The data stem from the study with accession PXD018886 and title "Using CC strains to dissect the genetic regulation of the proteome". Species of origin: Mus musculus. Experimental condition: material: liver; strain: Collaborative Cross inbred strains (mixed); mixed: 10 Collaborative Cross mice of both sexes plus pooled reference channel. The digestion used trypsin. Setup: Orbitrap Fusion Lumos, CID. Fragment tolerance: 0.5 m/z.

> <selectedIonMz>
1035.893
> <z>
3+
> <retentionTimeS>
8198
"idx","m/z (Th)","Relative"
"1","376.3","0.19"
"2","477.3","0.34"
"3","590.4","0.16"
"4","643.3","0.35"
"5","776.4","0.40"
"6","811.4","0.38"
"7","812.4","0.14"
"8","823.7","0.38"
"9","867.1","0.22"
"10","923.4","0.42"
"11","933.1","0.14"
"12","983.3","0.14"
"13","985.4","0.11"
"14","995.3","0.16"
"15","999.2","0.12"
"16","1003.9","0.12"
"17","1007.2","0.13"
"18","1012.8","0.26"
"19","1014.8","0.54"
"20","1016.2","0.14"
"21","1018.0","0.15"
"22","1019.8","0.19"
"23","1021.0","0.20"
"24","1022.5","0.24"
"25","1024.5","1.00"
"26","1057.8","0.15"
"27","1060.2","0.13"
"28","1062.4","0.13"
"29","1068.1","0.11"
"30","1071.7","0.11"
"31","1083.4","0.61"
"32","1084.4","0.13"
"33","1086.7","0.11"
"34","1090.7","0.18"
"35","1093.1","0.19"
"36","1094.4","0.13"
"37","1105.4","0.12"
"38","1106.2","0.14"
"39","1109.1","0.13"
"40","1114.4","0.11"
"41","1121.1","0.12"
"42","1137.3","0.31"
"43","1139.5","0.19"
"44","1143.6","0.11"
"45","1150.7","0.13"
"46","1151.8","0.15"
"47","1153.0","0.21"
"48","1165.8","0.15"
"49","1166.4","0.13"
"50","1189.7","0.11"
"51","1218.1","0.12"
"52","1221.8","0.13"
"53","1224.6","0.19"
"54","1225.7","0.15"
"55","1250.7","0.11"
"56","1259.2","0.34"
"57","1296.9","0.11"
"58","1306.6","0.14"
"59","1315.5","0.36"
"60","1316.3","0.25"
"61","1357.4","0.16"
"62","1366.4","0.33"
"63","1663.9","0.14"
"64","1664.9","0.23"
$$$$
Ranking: {"[TMT6plex]-LTAQPAPSPEDLTLSMSTIM[Oxidation]WLTK[TMT6plex]": "very strong"}
Modifications: a TMT 6/10/11-plex tag on the N-terminus, oxidation on M20 and a TMT 6/10/11-plex tag on K24
Molecular formula: C133[13C]8H231N29[15N]2O42S2
Theoretical neutral mass: 3104.6543 Da
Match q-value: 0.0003
From protein: Murinoglobulin-1 (Mug1, P28665)
Residues: 1219-1242
Neutral mass: 3104.657 Da
Stretches of unproven order: L1-Q4, P5-A6, P7-L14, S15-M16, S17-I19
Peak assignments:
y5: 923.4
y4: 776.4
b6: 811.4
b22++: 1315.5
b4: 643.3
y2: 477.3
b15-H2O++: 867.1
y1: 376.3
y8: 1224.6
y3: 590.4
b20++: 1165.8
y8 isotope: 1225.7
b14: 1663.9
b6 isotope: 812.4